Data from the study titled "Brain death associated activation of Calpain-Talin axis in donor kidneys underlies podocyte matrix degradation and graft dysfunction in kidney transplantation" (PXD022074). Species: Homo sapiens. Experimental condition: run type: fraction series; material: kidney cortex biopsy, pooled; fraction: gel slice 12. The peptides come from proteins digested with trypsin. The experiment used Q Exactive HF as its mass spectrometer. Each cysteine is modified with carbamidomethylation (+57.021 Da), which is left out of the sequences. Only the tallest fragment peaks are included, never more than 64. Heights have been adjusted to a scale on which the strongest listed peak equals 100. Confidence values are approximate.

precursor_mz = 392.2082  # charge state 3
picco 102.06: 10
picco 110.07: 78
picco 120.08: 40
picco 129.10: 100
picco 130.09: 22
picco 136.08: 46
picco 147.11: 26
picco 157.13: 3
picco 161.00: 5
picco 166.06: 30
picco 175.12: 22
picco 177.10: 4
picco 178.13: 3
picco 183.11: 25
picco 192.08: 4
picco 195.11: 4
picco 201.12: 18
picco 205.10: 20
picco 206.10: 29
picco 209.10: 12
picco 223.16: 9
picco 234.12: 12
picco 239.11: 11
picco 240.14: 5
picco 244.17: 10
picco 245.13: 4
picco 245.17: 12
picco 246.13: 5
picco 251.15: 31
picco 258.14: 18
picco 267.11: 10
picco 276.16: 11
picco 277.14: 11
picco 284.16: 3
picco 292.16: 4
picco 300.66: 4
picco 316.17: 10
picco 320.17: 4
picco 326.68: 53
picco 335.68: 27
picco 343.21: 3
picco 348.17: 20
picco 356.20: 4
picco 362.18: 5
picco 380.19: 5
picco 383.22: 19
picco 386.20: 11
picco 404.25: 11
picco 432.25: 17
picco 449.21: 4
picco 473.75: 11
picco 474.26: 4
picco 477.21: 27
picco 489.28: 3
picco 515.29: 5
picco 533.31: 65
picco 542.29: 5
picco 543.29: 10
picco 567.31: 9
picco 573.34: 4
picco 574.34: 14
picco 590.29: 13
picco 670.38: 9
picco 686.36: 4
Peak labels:
y1-H2O	129.10
Imm-H	110.07
Imm-Y	136.08
b4-H2O	477.21
y1	147.11
y1-NH3	130.09
b3-H2O	348.17
y2-H2O	258.14
a2	201.12
b5-H2O	590.29
y2	276.16
y3	404.25
precursor-H2O+++	386.20
y7++	473.75
y7+++	316.17
a1	102.06
y4	567.31
HEL-H2O internal	362.18
HEL internal	380.19
y4++	284.16
Sequence: EVHELYKEK
Estimated confidence: almost certain
Mods: none | Chemical formula: C53H83N13O17 | Monoisotopic mass: 1173.6030 Da | Intensity explained: 44% | Backbone bonds with an ion: 5 of 8 | Species: Homo sapiens | Neutral mass: 1173.603 Da | Order not shown by the fragments: E1-V2, H3-L5